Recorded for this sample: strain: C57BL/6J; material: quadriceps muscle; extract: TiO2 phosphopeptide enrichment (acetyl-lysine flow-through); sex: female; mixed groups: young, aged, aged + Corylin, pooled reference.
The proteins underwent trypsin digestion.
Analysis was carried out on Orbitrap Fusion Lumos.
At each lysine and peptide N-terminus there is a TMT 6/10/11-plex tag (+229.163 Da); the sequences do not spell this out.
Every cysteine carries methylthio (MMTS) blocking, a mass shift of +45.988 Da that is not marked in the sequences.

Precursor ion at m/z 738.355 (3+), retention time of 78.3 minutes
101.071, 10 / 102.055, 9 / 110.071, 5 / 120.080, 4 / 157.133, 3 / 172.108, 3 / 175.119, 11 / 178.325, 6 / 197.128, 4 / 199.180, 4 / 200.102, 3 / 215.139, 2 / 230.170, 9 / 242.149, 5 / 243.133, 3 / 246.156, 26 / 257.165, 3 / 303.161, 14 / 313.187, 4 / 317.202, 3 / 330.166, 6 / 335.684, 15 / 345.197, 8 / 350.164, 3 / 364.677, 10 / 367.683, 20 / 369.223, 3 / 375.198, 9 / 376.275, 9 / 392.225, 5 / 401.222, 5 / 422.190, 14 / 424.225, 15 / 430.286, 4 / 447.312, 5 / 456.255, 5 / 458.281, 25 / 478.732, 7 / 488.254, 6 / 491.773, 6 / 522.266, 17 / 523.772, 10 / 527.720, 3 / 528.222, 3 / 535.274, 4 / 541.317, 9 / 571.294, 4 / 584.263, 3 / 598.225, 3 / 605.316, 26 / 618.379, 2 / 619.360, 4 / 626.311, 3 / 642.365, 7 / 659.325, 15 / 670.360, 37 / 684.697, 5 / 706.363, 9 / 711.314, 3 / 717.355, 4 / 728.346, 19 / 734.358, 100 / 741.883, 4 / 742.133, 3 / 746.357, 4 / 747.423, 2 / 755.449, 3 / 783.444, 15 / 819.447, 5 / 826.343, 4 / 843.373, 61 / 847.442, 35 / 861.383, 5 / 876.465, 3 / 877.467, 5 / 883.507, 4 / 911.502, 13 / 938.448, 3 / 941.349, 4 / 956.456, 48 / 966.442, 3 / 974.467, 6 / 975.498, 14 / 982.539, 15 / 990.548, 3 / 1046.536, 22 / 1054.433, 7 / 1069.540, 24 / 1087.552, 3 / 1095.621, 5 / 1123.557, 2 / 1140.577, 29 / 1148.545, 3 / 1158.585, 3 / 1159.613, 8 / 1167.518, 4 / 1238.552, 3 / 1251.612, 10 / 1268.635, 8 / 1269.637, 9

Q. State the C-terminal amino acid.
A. It is arginine (R).

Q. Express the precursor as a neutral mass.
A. First m/z − 1.00728, then × 3: 2212.043 Da.

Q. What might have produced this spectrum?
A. DLM[+15.9949]ELQALIDS[+79.9663]HFEAR
Estimated probability: 99%

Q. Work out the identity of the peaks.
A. b4 (734.358), y7-H3PO4 (843.373), y8-H3PO4 (956.456), b4-CH4SO (670.360), b5 (847.442), y10-H3PO4 (1140.577), y2 (246.156), b3 (605.316), b2 (458.281), y9-H3PO4 (1069.540), b7 (1046.536), y6-H3PO4 (728.346), y4 (522.266), y5 (659.325), b7-CH4SO (982.539), b5-CH4SO (783.444), b6 (975.498), y7-H3PO4++ (422.190), b6-CH4SO (911.502), y1 (175.119), Imm-Q (101.071), y6-H3PO4++ (364.677), y3 (375.198), a4 (706.363), b3-CH4SO (541.317), tag ion (230.170), y11-H3PO4 M+1 (1269.637), Imm-E (102.055), b1 (345.197), b8 (1159.613), y11-H3PO4 (1268.635), y8-H3PO4++ (478.732), y8 (1054.433), y5++ (330.166), b8-CH4SO (1095.621), internal LQ (242.149), a5 (819.447), Imm-H (110.071), y9-H3PO4++ (535.274), y7 (941.349), a2 (430.286), y9 (1167.518), Imm-F (120.080), internal LQA (313.187), internal QA (200.102), y10 (1238.552), y8++ M+1 (528.222), internal QA-CO (172.108), y8++ (527.720), y9++ (584.263), internal EL (243.133), a1 (317.202), internal EL-CO (215.139)

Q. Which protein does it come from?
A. Troponin T, fast skeletal muscle (Tnnt3, Q9QZ47), residues 81 to 96.